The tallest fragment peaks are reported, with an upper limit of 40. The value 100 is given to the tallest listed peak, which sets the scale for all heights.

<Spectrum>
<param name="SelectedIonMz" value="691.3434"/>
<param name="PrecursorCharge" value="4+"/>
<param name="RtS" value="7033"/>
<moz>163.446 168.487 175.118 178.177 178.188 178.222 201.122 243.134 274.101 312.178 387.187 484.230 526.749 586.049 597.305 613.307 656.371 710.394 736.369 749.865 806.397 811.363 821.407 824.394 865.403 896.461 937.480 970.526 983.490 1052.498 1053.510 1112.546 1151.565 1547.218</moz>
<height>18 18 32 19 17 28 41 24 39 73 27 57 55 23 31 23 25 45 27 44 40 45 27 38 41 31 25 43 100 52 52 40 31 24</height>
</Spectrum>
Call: IQSEHTGAIDVLSADLESADLLGDHR 98%
Modified residues: none
Calculated mass: 2761.3519 Da
Error: -2.7 ppm
Intensity explained: 72%
From protein: Protein TMED8 (TMED8, Q6PL24)
Neutral mass: 2761.344 Da
Order taken from the database: I1-A8, S13-D15, A19-D20, G23-D24
Peak assignments:
m/z 175.118: y1
m/z 201.122: internal-LS
m/z 243.134: internal-LE
m/z 274.101: internal-SAD
m/z 312.178: y2
m/z 387.187: internal-LSAD
m/z 484.230: y4
m/z 526.749: b10²⁺
m/z 597.305: y5
m/z 613.307: y11²⁺
m/z 710.394: y6
m/z 749.865: y14²⁺
m/z 806.397: y15²⁺
m/z 824.394: b8
m/z 896.461: y8
m/z 937.480: b9
m/z 983.490: y9
m/z 1052.498: b10
m/z 1053.510: b10 isotope
m/z 1112.546: y10
m/z 1151.565: b11

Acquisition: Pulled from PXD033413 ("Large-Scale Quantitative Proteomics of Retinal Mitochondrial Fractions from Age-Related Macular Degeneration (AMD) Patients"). Species sampled: Homo sapiens. Sample details: material: retinal pigment epithelium, organelle-enriched fraction; clinical group: no AMD (Minnesota Grading System stage 1). Digest: trypsin. The mass spectrometer was Orbitrap Fusion Lumos.